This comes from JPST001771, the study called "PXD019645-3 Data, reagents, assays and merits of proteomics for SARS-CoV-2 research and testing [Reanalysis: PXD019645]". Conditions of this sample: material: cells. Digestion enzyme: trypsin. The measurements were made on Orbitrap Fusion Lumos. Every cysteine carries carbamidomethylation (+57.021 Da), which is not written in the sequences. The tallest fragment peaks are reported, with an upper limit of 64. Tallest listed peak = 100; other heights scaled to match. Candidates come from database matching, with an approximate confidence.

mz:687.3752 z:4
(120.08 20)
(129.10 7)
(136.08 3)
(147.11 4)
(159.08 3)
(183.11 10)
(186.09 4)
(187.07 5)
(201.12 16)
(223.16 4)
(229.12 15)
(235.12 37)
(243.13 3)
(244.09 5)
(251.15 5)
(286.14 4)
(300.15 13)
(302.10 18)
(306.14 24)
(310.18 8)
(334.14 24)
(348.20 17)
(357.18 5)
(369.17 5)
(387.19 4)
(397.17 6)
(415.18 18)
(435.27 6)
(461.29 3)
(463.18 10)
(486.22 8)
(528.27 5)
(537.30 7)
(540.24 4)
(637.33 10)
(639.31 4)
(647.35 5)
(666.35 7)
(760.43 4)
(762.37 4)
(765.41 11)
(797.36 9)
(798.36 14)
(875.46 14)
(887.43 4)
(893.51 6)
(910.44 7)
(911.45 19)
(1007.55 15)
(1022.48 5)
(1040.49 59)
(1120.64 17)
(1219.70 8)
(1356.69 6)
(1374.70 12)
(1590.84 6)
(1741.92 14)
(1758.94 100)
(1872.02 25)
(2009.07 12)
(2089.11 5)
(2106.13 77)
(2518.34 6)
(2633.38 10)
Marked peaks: y1 +K = 147.11 | y2 +Y = 310.18 | y4 +VQ = 537.30 | y5 +E = 666.35 | y6 +V = 765.41 | y7 +K = 893.51 | y8 +N = 1007.55 | y9 +L = 1120.64 | y10 +V = 1219.70 | y13 +NQE = 1590.84 | y15 +PA = 1758.94 | y16 +I = 1872.02 | y17 +H = 2009.07 | y18 +P = 2106.13 | y22 = 2518.34 | y23 +D = 2633.38 | b2 +LD = 229.12 | b3 +G = 286.14 | b4 +E = 415.18 | b5 +I = 528.27 | b8 +IPH = 875.46 | y1-H2O = 129.10 | y15-NH3 = 1741.92 | y18-NH3 = 2089.11 | b4-H2O = 397.17 | a2 = 201.12 | a4 = 387.19 | internal GE-CO = 159.08 | internal GE = 187.07 | internal HI-CO = 223.16 | internal PH = 235.12 | internal EI = 243.13 | internal HI = 251.15 | internal GEI = 300.15 | internal DGE = 302.10 | internal IPH = 348.20 | internal QEV = 357.18 | internal IIPH = 461.29 | internal PANQE = 540.24 | internal PANQEV = 639.31 | imm Y = 136.08
Peptide call: LDGEIIPHIPANQEVLNKVEVQYK [confident]
Precursor error: +0.6 ppm | Share of listed intensity explained: 67% | Bonds covered: 19 of 23 | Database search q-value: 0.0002